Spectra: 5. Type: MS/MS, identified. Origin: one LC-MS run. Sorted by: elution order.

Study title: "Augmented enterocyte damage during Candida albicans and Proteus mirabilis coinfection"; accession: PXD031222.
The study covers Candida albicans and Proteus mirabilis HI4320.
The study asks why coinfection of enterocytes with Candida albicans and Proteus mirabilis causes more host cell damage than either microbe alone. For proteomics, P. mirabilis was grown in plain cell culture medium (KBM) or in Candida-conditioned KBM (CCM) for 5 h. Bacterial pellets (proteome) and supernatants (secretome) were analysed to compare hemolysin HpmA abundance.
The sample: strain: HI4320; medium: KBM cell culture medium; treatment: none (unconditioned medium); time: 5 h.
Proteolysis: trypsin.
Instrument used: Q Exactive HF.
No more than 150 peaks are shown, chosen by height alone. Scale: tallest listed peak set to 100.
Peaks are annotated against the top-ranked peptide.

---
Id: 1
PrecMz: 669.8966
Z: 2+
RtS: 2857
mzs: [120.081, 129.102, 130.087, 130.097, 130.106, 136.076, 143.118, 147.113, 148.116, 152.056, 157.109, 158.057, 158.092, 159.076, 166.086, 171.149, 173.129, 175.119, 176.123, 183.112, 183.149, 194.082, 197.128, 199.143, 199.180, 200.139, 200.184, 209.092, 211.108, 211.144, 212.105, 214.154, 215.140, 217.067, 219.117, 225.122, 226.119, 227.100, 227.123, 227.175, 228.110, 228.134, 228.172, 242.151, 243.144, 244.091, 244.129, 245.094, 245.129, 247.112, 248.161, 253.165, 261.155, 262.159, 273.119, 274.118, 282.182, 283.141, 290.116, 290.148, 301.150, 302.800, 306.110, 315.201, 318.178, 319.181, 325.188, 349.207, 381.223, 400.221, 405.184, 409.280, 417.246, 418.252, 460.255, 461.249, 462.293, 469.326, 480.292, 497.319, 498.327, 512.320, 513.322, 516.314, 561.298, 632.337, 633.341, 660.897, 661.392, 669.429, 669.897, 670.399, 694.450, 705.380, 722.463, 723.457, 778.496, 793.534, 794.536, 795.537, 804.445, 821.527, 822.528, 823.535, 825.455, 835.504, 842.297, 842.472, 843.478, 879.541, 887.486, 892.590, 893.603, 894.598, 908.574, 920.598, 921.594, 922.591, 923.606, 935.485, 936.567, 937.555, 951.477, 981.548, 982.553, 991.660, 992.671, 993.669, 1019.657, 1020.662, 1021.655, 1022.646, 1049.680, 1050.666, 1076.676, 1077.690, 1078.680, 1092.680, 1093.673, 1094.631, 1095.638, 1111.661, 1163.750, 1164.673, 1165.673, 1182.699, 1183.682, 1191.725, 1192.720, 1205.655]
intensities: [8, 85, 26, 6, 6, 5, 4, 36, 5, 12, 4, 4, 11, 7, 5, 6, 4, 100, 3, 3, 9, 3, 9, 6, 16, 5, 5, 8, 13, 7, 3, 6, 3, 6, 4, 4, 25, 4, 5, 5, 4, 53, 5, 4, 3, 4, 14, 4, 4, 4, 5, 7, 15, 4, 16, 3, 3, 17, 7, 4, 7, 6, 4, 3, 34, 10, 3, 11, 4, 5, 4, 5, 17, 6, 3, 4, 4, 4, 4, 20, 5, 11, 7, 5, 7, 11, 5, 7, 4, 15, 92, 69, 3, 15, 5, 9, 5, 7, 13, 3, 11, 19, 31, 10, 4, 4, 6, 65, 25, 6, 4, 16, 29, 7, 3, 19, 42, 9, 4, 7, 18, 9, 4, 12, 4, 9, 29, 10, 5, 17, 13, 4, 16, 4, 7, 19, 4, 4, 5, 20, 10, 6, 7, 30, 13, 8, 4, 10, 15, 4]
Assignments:
175.119 → y(1)+
290.148 → y(2)+
460.255 → y(4)+
561.298 → y(5)+
632.337 → y(6)+
842.472 → y(8)+
1111.661 → y(10)+
228.134 → b(2)+
497.319 → b(4)+
778.496 → b(7)+
879.541 → b(8)+
936.567 → b(9)+
1164.673 → b(11)+
157.109 → y(1)-H2O+
158.092 → y(1)-NH3+
273.119 → y(2)-NH3+
825.455 → y(8)-NH3+
981.548 → y(9)-NH3+
1094.631 → y(10)-NH3+
211.108 → b(2)-NH3+
480.292 → b(4)-NH3+
200.139 → a(2)+
469.326 → a(4)+
908.574 → a(9)+
660.897 → precursor-H2O++
669.897 → precursor++
282.182 → internal PLA
176.123 → y(1)+ isotope
498.327 → b(4)+ isotope
633.341 → y(6)+ isotope
670.399 → precursor++ isotope
843.478 → y(8)+ isotope
982.553 → y(9)-NH3+ isotope
1095.638 → y(10)-NH3+ isotope
1165.673 → b(11)+ isotope
Call: VQIRPLATGIDR (firm, 99%)
Mods: none
Cleavages seen: 8 of 11
Observed mass: 1337.779 Da
Likely co-fragmented peptide: LIERPIVVVGNK, charge 2, m/z 668.92; its peaks: y(1)+ 147.113, b(2)+ 227.175, y(2)+ 261.155, y(3)+ 318.178, y(4)+ 417.246, b(4)+ 512.320, y(5)+ 516.314, b(7)+ 821.527, b(8)+ 920.598, b(9)+ 1019.657, b(10)+ 1076.676

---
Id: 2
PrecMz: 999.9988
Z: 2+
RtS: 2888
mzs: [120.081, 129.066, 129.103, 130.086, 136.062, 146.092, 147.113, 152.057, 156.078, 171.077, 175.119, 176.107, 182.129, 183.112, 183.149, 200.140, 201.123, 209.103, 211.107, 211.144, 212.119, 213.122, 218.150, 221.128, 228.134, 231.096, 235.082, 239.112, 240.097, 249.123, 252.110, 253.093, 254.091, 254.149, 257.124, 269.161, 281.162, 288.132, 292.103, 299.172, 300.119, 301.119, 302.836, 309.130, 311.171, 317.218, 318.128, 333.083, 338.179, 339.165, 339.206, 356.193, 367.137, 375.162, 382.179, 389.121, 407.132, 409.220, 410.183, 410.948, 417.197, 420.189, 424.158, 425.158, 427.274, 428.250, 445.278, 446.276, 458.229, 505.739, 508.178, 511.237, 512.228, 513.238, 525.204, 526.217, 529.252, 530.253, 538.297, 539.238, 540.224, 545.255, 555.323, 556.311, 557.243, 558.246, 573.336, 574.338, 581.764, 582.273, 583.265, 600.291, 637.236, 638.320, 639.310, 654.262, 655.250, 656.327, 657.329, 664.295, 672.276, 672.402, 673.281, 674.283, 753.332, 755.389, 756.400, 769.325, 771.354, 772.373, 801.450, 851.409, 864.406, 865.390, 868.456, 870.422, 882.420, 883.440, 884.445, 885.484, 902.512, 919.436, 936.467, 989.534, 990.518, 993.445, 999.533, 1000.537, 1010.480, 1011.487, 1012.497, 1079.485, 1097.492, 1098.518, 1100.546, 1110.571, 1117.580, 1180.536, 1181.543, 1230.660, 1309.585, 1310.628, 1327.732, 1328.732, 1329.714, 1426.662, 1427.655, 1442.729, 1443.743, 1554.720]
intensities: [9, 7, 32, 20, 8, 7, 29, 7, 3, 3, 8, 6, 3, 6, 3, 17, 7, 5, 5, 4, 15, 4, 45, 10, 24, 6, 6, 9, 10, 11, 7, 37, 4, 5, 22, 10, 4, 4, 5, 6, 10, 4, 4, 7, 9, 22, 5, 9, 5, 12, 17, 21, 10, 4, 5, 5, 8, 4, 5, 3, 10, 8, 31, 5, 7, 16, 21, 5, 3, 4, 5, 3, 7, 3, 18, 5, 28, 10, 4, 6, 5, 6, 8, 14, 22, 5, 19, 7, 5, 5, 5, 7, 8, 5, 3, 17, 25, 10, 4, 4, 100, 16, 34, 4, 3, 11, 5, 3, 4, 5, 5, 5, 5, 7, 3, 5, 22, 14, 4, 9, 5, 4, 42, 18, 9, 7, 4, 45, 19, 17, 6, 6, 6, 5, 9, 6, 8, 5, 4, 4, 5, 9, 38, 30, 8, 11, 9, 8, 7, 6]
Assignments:
147.113 → y(1)+
218.150 → y(2)+
317.218 → y(3)+
445.278 → y(4)+
573.336 → y(5)+
672.402 → y(6)+
801.450 → y(7)+
902.512 → y(8)+
989.534 → y(9)+
1117.580 → y(10)+
1230.660 → y(11)+
1327.732 → y(12)+
1442.729 → y(13)+
249.123 → b(2)+
420.189 → b(4)+
557.243 → b(5)+
672.276 → b(6)+
769.325 → b(7)+
882.420 → b(8)+
1010.480 → b(9)+
505.739 → b(9)++
1097.492 → b(10)+
664.295 → b(12)++
1426.662 → b(13)+
1554.720 → b(14)+
129.103 → y(1)-H2O+
130.086 → y(1)-NH3+
200.140 → y(2)-H2O+
201.123 → y(2)-NH3+
428.250 → y(4)-NH3+
556.311 → y(5)-NH3+
885.484 → y(8)-NH3+
1100.546 → y(10)-NH3+
288.132 → b(3)-H2O+
539.238 → b(5)-H2O+
540.224 → b(5)-NH3+
654.262 → b(6)-H2O+
655.250 → b(6)-NH3+
864.406 → b(8)-H2O+
865.390 → b(8)-NH3+
993.445 → b(9)-NH3+
1079.485 → b(10)-H2O+
1180.536 → b(11)-H2O+
1309.585 → b(12)-H2O+
221.128 → a(2)+
529.252 → a(5)+
183.149 → internal PL-CO
211.144 → internal PL
228.134 → internal VQ
231.096 → internal TE
252.110 → internal NH
253.093 → internal HD
257.124 → internal QQ
299.172 → internal QVA
300.119 → internal STE-H2O
309.130 → internal GNH
318.128 → internal STE
356.193 → internal VQQ
367.137 → internal NHD
417.197 → internal STEV
424.158 → internal GNHD
656.327 → internal PLQSTE
120.081 → imm. F
425.158 → internal GNHD isotope
530.253 → a(5)+ isotope
558.246 → b(5)+ isotope
574.338 → y(5)+ isotope
657.329 → internal PLQSTE isotope
673.281 → b(6)+ isotope
674.283 → b(6)+ 2nd isotope
1011.487 → b(9)+ isotope
1012.497 → b(9)+ 2nd isotope
1181.543 → b(11)-H2O+ isotope
1328.732 → y(12)+ isotope
1427.655 → b(13)+ isotope
1443.743 → y(13)+ isotope
Call: FTGNHDPLQSTEVQQVAK (firm, 99%)
Mods: none
Cleavages seen: 15 of 17
Observed mass: 1997.983 Da

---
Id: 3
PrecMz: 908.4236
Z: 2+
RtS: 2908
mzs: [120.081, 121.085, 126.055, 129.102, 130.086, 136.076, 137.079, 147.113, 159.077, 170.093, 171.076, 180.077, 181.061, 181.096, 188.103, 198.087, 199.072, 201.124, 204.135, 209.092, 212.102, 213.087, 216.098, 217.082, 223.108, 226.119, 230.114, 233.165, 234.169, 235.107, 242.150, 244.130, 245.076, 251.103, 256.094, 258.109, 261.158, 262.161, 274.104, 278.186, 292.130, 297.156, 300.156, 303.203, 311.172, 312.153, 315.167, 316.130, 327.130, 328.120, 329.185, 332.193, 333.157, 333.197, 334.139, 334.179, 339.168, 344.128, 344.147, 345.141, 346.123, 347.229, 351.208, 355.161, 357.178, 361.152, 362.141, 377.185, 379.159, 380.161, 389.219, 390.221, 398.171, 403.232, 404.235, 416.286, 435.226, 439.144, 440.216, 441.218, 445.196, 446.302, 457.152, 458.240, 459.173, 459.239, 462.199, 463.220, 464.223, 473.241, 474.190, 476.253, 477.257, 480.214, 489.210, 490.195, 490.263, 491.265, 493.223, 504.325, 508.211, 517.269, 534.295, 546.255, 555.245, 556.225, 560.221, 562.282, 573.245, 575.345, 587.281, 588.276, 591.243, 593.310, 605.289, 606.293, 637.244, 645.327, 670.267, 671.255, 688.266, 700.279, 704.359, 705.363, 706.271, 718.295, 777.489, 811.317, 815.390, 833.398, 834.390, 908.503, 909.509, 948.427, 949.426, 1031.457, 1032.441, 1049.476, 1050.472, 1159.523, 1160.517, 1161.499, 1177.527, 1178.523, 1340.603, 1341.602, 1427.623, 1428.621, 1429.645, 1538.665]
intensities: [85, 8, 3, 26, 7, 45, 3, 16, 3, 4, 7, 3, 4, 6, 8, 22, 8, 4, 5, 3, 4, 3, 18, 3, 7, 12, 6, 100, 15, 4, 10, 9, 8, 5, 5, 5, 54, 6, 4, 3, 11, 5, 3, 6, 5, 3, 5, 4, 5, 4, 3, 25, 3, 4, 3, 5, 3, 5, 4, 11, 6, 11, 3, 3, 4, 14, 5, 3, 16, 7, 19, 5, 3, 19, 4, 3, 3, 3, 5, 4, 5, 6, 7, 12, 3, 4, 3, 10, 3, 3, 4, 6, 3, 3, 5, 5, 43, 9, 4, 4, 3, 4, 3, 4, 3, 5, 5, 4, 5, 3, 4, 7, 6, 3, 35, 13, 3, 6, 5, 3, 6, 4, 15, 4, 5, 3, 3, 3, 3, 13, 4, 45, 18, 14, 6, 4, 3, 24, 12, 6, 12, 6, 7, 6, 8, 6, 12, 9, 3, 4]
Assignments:
147.113 → y(1)+
332.193 → y(3)+
403.232 → y(4)+
490.263 → y(5)+
605.289 → y(6)+
704.359 → y(7)+
833.398 → y(8)+
948.427 → y(9)+
1049.476 → y(10)+
1177.527 → y(11)+
1340.603 → y(12)+
1427.623 → y(13)+
261.158 → b(2)+
389.219 → b(3)+
476.253 → b(4)+
129.102 → y(1)-H2O+
130.086 → y(1)-NH3+
244.130 → y(2)-NH3+
315.167 → y(3)-NH3+
473.241 → y(5)-NH3+
587.281 → y(6)-H2O+
815.390 → y(8)-H2O+
1031.457 → y(10)-H2O+
1032.441 → y(10)-NH3+
1159.523 → y(11)-H2O+
1160.517 → y(11)-NH3+
458.240 → b(4)-H2O+
1538.665 → b(14)-NH3+
233.165 → a(2)+
159.077 → internal SA
188.103 → internal QS-CO
198.087 → internal QS-H2O
199.072 → internal TD-H2O
212.102 → internal QT-H2O
216.098 → internal QS
217.082 → internal TD
223.108 → internal SY-CO
230.114 → internal QT
242.150 → internal IQ
245.076 → internal DE
251.103 → internal SY
256.094 → internal DSA-H2O
274.104 → internal DSA
292.130 → internal YQ
311.172 → internal IQS-H2O
327.130 → internal QTD-H2O
329.185 → internal IQS
344.147 → internal DEV
345.141 → internal QTD
346.123 → internal TDE
361.152 → internal QSY-H2O
379.159 → internal QSY
445.196 → internal TDEV
459.173 → internal DEVD
120.081 → imm. F
136.076 → imm. Y
121.085 → imm. F isotope
137.079 → imm. Y isotope
234.169 → a(2)+ isotope
262.161 → b(2)+ isotope
333.197 → y(3)+ isotope
380.161 → internal QSY isotope
390.221 → b(3)+ isotope
404.235 → y(4)+ isotope
459.239 → b(4)-H2O+ isotope
477.257 → b(4)+ isotope
491.265 → y(5)+ isotope
606.293 → y(6)+ isotope
705.363 → y(7)+ isotope
949.426 → y(9)+ isotope
1050.472 → y(10)+ isotope
1178.523 → y(11)+ isotope
1341.602 → y(12)+ isotope
1428.621 → y(13)+ isotope
Call: FIQSYQTDEVDSAANK (firm, 99%)
Mods: none
Cleavages seen: 13 of 15
Observed mass: 1814.833 Da

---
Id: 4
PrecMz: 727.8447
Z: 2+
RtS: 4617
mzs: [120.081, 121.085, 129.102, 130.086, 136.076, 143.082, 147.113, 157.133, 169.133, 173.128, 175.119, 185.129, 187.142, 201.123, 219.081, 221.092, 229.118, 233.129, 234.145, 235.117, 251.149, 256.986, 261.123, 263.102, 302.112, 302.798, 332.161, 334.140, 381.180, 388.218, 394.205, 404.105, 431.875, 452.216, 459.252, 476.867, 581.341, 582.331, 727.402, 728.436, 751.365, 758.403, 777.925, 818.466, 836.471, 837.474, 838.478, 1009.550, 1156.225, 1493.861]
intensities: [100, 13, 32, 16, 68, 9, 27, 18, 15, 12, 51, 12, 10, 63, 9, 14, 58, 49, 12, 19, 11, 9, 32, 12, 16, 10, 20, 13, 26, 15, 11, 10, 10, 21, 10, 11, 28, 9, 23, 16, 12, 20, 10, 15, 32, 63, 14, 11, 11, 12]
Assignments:
147.113 → y(1)+
234.145 → y(2)+
381.180 → y(3)+
452.216 → y(4)+
751.365 → y(7)+
229.118 → b(2)+
129.102 → y(1)-H2O+
130.086 → y(1)-NH3+
388.218 → y(4)-CH4SO+
459.252 → y(5)-CH4SO+
758.403 → y(8)-CH4SO+
201.123 → a(2)+
334.140 → internal ADF
120.081 → imm. F
121.085 → imm. F isotope
Call: VEADFAAEVAAM[Oxidation]SK (good, 90%)
Mods: oxidation on M12
Cleavages seen: 6 of 13
Observed mass: 1453.675 Da

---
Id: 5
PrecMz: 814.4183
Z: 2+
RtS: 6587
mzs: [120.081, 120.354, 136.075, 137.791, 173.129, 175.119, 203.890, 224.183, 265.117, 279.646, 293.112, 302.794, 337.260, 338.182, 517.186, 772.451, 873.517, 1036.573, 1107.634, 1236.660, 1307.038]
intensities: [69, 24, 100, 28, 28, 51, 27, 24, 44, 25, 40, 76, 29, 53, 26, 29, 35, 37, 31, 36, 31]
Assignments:
175.119 → y(1)+
873.517 → y(8)+
1036.573 → y(9)+
1107.634 → y(10)+
1236.660 → y(11)+
293.112 → b(2)+
265.117 → a(2)+
136.075 → imm. Y
Call: EYVEAYTNASLIVR (good, 90%)
Mods: none
Cleavages seen: 6 of 13
Observed mass: 1626.822 Da